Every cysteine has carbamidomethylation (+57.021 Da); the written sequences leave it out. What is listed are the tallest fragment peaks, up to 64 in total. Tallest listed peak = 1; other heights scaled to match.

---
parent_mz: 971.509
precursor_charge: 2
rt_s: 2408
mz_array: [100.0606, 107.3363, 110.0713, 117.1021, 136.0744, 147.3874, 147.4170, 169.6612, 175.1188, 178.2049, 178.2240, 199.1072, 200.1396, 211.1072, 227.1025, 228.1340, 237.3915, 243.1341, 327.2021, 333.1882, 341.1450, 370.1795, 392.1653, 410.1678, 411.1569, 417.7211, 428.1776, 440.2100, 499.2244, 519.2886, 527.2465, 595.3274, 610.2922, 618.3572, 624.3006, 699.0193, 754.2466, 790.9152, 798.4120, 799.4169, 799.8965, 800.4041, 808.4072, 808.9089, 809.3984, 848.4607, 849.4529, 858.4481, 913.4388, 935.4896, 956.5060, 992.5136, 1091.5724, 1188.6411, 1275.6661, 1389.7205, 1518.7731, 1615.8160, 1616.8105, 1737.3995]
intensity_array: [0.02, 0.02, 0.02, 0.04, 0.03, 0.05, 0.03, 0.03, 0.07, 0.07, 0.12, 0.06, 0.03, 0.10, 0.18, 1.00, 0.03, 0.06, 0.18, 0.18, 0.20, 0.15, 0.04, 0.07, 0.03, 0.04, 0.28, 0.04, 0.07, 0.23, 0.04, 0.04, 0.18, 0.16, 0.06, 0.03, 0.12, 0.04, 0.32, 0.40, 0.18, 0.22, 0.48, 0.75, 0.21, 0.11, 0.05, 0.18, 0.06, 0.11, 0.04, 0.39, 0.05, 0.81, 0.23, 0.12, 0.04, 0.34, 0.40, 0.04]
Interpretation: VQVPENSPVGSMVVSVSAR (confidence 0.99)
Modifications: none
Elemental formula: C82H140N24O28S
Share of listed intensity explained: 79%
Observed mass: 1941.003 Da
Stretches of unproven order: V1-Q2, M12-V13, S15-V16, S17-A18
What each peak is: 175.1188 = y1, 333.1882 = y3, 519.2886 = y5, 618.3572 = y6, 848.4607 = y8, 935.4896 = y9, 992.5136 = y10, 1091.5724 = y11, 1188.6411 = y12, 1275.6661 = y13, 1389.7205 = y14, 1518.7731 = y15, 1615.8160 = y16, 808.4072 = y16 2+, 228.1340 = b2, 327.2021 = b3, 799.4169 = y16-H2O 2+, 799.8965 = y16-NH3 2+, 211.1072 = b2-NH3, 200.1396 = a2, 199.1072 = internal PE-CO, 227.1025 = internal PE, 341.1450 = internal PEN, 428.1776 = internal PENS, 440.2100 = internal VPEN, 624.3006 = internal PENSPV, 800.4041 = y16-NH3 2+ isotope, 808.9089 = y16 2+ isotope, 809.3984 = y16 2+ 2nd isotope, 849.4529 = y8 isotope, 1616.8105 = y16 isotope

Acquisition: Sample details: run type: standard; material: synthetic tryptic peptide pool. The instrument was Orbitrap Fusion ETD, and the fragmentation method was HCD. No biological sample was used; the peptides were synthesised.